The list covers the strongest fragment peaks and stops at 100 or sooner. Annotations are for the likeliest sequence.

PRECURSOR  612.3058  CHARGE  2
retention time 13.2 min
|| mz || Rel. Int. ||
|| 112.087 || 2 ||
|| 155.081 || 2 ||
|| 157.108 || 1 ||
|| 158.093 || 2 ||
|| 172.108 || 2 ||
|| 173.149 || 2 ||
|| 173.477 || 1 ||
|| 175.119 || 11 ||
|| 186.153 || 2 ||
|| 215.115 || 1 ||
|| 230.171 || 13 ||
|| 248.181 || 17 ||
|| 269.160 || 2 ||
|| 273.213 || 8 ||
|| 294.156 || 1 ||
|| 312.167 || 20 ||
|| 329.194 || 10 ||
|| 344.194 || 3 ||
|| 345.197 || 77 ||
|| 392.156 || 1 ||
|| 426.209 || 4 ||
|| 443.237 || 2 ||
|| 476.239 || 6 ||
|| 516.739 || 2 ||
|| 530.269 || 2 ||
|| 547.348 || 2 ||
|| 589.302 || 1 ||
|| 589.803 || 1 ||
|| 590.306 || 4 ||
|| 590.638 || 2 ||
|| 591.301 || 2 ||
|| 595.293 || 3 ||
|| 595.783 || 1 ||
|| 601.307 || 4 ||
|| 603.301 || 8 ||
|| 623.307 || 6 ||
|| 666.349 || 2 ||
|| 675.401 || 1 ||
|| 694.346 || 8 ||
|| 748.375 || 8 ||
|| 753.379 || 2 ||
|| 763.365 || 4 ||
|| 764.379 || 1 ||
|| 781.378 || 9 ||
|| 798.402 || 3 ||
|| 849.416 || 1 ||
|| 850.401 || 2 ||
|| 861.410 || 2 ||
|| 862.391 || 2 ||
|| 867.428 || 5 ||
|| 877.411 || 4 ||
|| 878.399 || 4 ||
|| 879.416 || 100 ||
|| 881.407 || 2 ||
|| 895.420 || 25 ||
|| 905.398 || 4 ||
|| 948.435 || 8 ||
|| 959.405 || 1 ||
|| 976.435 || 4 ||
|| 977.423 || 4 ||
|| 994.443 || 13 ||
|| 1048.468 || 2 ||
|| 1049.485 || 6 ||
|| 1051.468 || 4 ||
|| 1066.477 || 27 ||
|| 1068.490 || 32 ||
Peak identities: 175.119 is y1 | 329.194 is y3 | 443.237 is y4 | 530.269 is y5 | 601.307 is y6 | 748.375 is y7 | 879.416 is y8 | 345.197 is b1 | 476.239 is b2 | 623.307 is b3 | 694.346 is b4 | 781.378 is b5 | 895.420 is b6 | 1049.485 is b8 | 157.108 is y1-H2O | 158.093 is y1-NH3 | 215.115 is y2-NH3 | 312.167 is y3-NH3 | 426.209 is y4-NH3 | 861.410 is y8-H2O | 862.391 is y8-NH3 | 763.365 is b5-H2O | 877.411 is b6-H2O | 878.399 is b6-NH3 | 666.349 is a4 | 753.379 is a5 | 867.428 is a6 | 603.301 is parent-H2O^2+ | 155.081 is internal-PG | 112.087 is R-NH3 immonium | 230.171 is tag ion
Plausible peptides:
1) (+229.16)-N(+0.98)MFASNPGR 99%
Chemical formula: C49[13C]4H83N14[15N]O16S | Mass error: +0.2 ppm | Explained intensity: 68% | Bonds covered: 7 of 8 | Precursor neutral mass: 1222.597 Da | Residues the ladder does not order: P7-G8

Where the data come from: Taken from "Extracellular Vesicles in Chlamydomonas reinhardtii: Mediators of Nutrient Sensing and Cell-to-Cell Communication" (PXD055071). The sample originates from Chlamydomonas reinhardtii. Sample details: material: extracellular vesicles from culture medium. The enzyme used for digestion was trypsin. The mass spectrometer used was Orbitrap Fusion, with HCD as the fragmentation method.